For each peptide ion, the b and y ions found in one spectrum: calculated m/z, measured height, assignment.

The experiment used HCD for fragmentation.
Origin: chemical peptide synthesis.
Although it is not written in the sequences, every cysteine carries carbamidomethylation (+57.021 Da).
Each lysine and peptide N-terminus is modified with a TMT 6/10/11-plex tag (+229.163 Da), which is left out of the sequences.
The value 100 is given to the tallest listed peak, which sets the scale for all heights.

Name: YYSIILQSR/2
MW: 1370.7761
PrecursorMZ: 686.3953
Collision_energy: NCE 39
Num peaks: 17
175.1190 96 y1
262.1510 24 y2
365.2345 70 y6++
390.2096 16 y3
393.2336 90 b1
490.2822 1 y8++
503.2936 21 y4
556.2969 34 b2
616.3777 18 y5
643.3289 72 b3
729.4617 16 y6
756.4130 100 b4
816.4938 31 y7
869.4970 72 b5
979.5571 48 y8
982.5811 21 b6
1110.6396 5 b7

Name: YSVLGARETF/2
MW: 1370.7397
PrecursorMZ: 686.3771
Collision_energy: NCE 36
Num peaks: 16
166.0863 52 y1
267.1339 40 y2
393.2336 48 b1
480.2656 49 b2
488.7925 46 b7++
552.2776 8 y4
579.3340 89 b3
603.8376 37 b9++
623.3148 6 y5
680.3362 34 y6
692.4180 81 b4
749.4395 82 b5
793.4203 34 y7
820.4766 42 b6
892.4887 23 y8
979.5208 100 y9

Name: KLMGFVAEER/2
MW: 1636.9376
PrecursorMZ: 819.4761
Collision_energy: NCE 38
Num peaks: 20
175.1190 100 y1
304.1616 87 y2
504.2412 9 y4
518.3249 48 b5++
567.8591 42 b6++
587.4281 56 b1
603.3777 40 b7++
667.8990 24 b8++
700.5121 16 b2
732.4203 23 b9++
807.3995 16 y7
831.5527 16 b3
888.5741 7 b4
938.4400 14 y8
1035.6426 22 b5
1051.5240 26 y9
1134.7109 14 b6
1205.7480 18 b7
1334.7906 18 b8
1463.8333 19 b9

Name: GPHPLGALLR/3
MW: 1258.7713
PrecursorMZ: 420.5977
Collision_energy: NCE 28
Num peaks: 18
175.1190 8 y1
261.1553 30 b3++
287.1917 12 b1
288.2030 2 y2
309.6817 7 b4++
366.2237 9 b5++
370.2449 83 y7++
384.2444 14 b2
394.7345 4 b6++
401.2871 4 y3
430.2530 8 b7++
472.3242 5 y4
486.7950 4 b8++
487.3007 2 y9++
521.3033 100 b3
529.3456 86 y5
642.4297 29 y6
739.4825 20 y7

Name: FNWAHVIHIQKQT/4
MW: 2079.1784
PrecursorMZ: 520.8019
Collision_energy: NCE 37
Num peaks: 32
120.0655 5 y1
248.1241 4 y2
367.2239 3 y4++
377.2386 18 b1
412.2276 10 b8+++
423.7660 2 y5++
443.2321 100 b5++
444.9365 14 y9+++
449.9223 3 b9+++
491.2816 100 b2
492.2954 44 y6++
492.6085 10 b10+++
492.7663 74 b6++
548.8375 13 y7++
549.3083 52 b7++
598.3716 16 y8++
605.3820 50 y3
611.6945 11 b11+++
617.8378 51 b8++
666.9011 28 y9++
674.3798 8 b9++
677.3608 50 b3
702.4197 5 y10++
733.4406 38 y4
738.4091 4 b10++
748.3979 50 b4
846.5247 19 y5
885.4569 10 b5
983.5836 10 y6
984.5253 11 b6
1096.6676 8 y7
1097.6094 15 b7

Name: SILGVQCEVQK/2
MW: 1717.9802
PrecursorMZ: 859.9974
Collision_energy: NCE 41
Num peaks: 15
317.2022 100 b1
376.2757 49 y1
430.2863 59 b2
504.3343 23 y2
543.3704 36 b3
600.3918 66 b4
603.4027 13 y3
699.4603 21 b5
732.4453 7 y4
827.5188 12 b6
892.4760 7 y5
987.5494 7 b7
1020.5345 4 y6
1116.5920 7 b8
1176.6244 4 y8